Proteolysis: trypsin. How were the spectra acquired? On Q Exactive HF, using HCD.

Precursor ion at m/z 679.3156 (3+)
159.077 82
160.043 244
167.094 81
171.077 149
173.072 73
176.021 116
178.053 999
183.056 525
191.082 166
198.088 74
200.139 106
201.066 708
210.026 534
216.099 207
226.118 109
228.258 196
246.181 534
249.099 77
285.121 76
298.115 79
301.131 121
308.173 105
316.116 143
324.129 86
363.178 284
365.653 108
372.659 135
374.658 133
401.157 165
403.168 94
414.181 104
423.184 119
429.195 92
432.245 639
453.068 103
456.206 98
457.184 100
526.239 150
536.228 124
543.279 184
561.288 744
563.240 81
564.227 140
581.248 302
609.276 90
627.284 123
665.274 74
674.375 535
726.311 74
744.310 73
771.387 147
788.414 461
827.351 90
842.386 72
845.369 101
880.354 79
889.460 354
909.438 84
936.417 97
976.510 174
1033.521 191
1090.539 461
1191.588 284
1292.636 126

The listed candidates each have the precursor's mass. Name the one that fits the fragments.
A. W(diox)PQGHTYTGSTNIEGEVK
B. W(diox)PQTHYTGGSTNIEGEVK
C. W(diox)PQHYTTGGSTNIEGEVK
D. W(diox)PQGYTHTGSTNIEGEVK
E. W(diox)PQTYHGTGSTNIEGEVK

C: W(diox)PQHYTTGGSTNIEGEVK.

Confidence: very likely, 90%
Annotated peaks: internal TG 159.077; a1 191.082; internal TN-H2O 198.088; internal TN 216.099; internal PQ 226.118; y2 246.181; b2-H2O 298.115; internal HY 301.131; internal EGE 316.116; internal PQH 363.178; b5++ 372.659; b6-H2O++ 414.181; b6++ 423.184; y4 432.245; internal PQHY 526.239; y5-H2O 543.279; y5 561.288; b4-H2O 563.240; b4-NH3 564.227; b4 581.248; y6 674.375; b5 744.310; y7-NH3 771.387; y7 788.414; b6-H2O 827.351; y8 889.460; y17++ 909.438; b17-H2O++ 936.417; y10 1033.521; y11 1090.539; y12 1191.588; y13 1292.636